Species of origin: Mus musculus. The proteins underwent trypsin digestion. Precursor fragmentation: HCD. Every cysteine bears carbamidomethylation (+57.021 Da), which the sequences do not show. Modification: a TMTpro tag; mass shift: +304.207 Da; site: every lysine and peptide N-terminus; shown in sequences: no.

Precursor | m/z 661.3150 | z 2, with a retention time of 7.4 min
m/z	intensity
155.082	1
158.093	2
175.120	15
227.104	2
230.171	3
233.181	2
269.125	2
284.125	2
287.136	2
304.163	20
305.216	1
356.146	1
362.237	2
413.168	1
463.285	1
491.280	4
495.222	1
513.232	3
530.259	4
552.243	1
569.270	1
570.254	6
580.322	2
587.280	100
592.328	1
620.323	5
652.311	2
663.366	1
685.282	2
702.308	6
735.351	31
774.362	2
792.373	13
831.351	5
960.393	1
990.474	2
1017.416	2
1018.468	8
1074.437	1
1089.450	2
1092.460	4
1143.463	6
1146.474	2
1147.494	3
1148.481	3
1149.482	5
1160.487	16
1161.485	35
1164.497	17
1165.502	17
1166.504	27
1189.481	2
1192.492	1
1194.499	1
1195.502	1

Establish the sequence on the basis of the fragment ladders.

The neutral mass of the precursor (m/z 661.3150, 2+) is 1320.615 Da.

y fragments, read from the C-terminus, starting with one water and one proton (19.018):
y1 175.120: +156.102 = R
y2 304.163: +129.043 = E
y4 530.259: +226.096 = a gap (could be E + P, in either order)
y5 587.280: +57.021 = G
y6 702.308: +115.028 = D
y7 831.351: +129.043 = E
y8 960.393: +129.042 = E
Last y ion to MH+: 361.23 = G with the terminal +304.21

b ladder, starting at 1.007 for a proton, read from the N-terminus:
b1 362.237: +361.230 = G with the terminal +304.21
b2 491.280: +129.043 = E
b3 620.323: +129.043 = E
b4 735.351: +115.028 = D
b5 792.373: +57.022 = G
b7 1018.468: +226.095 = a gap (could be E + P, in either order)
Going from the last b ion to the whole peptide (MH+ minus water): 285.14 = a gap (could be E + R, or V + W, in either order)

What the steps support is GEEDG[226.095 Da]ER; they leave the rest open.

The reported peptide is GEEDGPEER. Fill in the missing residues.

- PE: calculated 226.095, observed 226.095
Total: 1320.612 Da calculated, 1320.615 Da from the precursor.

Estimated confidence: high, 99%
Peak annotations: 155.082 internal GP; 158.093 y1-NH3; 175.120 y1; 227.104 internal PE; 284.125 internal GPE; 287.136 y2-NH3; 304.163 y2; 305.216 cleaved tag; 356.146 internal PEE; 362.237 b1; 413.168 internal GPEE; 463.285 a2; 491.280 b2; 513.232 y4-NH3; 530.259 y4; 569.270 y5-H2O; 570.254 y5-NH3; 587.280 y5; 592.328 a3; 620.323 b3; 652.311 parent-H2O++; 685.282 y6-NH3; 702.308 y6; 735.351 b4; 774.362 b5-H2O; 792.373 b5; 831.351 y7; 960.393 y8; 990.474 a7; 1018.468 b7